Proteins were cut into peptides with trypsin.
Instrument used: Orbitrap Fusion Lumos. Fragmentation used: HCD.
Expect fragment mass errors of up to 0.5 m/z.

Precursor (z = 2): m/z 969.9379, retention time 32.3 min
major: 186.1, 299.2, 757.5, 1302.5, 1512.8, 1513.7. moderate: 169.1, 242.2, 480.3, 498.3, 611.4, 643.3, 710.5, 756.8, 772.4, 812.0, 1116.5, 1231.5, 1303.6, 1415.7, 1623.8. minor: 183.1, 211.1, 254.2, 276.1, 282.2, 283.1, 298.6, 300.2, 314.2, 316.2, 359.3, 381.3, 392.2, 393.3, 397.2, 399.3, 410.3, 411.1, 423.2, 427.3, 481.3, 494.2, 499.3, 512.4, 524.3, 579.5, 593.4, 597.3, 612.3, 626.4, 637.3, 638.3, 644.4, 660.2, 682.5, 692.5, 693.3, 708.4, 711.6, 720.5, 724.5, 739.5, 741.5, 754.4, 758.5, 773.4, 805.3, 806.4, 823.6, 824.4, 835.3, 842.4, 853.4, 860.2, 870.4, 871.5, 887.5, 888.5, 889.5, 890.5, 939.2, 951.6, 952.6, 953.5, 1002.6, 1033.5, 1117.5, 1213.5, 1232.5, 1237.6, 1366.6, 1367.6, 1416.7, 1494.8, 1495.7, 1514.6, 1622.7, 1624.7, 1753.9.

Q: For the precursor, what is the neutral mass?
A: 1937.861 Da. Working: subtract the proton mass 1.00728 from the m/z, then multiply by 2.

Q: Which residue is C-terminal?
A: Lysine [K].

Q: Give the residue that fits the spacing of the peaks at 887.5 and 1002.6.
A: Spacing 115.1 -> aspartate (D), residue mass 115.0.

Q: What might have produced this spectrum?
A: GQLQPIADNDDEYGFEK
P(correct): 99%

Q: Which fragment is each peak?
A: y2 = 276.1, y3 = 423.2, y4 = 480.3, y5 = 643.3, y6 = 772.4, y7 = 887.5, y8 = 1002.6, y9 = 1116.5, y10 = 1231.5, y11 = 1302.5, y12 = 1415.7, y13 = 1512.8, y13^2+ = 756.8, y15 = 1753.9, b2 = 186.1, b3 = 299.2, b4 = 427.3, b5 = 524.3, b6 = 637.3, b7 = 708.4, b8 = 823.6, y5-NH3 = 626.4, y6-H2O = 754.4, y7-NH3 = 870.4, y10-H2O = 1213.5, y13-NH3 = 1495.7, y14-H2O = 1622.7, y14-NH3 = 1623.8, y14-H2O^2+ = 812.0, b2-NH3 = 169.1, b3-NH3 = 282.2, b4-NH3 = 410.3, b8-NH3 = 806.4, a4 = 399.3, y4 13C = 481.3, y5 13C = 644.4, y6 13C = 773.4, y7-NH3 13C = 871.5, y7 13C = 888.5, y9 13C = 1117.5, y10 13C = 1232.5, y11 13C = 1303.6, y12 13C = 1416.7, y13 13C = 1513.7, y14-NH3 13C = 1624.7

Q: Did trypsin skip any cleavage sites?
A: None.

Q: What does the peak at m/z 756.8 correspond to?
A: What appears at m/z 756.8 is y13^2+, namely the last 13 residues (PIADNDDEYGFEK), charge 2+.

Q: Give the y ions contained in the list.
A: y2, y3, y4, y5, y6, y7, y8, y9, y10, y11, y12, y13 and y15.